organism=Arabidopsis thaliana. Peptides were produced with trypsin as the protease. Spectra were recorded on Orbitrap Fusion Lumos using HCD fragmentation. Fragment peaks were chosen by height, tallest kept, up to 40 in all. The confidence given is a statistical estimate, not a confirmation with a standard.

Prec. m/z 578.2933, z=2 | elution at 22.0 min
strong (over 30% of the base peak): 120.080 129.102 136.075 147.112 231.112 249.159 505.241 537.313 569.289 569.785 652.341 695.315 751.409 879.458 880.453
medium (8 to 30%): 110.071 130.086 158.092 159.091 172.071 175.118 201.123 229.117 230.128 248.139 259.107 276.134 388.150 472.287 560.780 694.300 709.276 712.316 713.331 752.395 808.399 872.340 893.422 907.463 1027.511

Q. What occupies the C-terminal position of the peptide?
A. K = lysine.

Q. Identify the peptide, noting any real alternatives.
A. QFEVDSFRK, high

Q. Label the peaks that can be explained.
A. 147.112 -> y1 +K, 537.313 -> y4 +SFR, 652.341 -> y5 +D, 751.409 -> y6 +V, 880.453 -> y7 +E, 1027.511 -> y8 +F, 276.134 -> b2 +QF, 505.241 -> b8++, 129.102 -> y1-H2O, 130.086 -> y1-NH3, 259.107 -> b2-NH3, 388.150 -> b3-NH3, 248.139 -> a2, 569.289 -> p-H2O++, 201.123 -> EV-CO internal, 229.117 -> EV internal, 120.080 -> imm. F, 569.785 -> p-H2O++ isotope

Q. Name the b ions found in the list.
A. b2 and b8.

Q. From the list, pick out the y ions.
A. y1, y4, y5, y6, y7 and y8.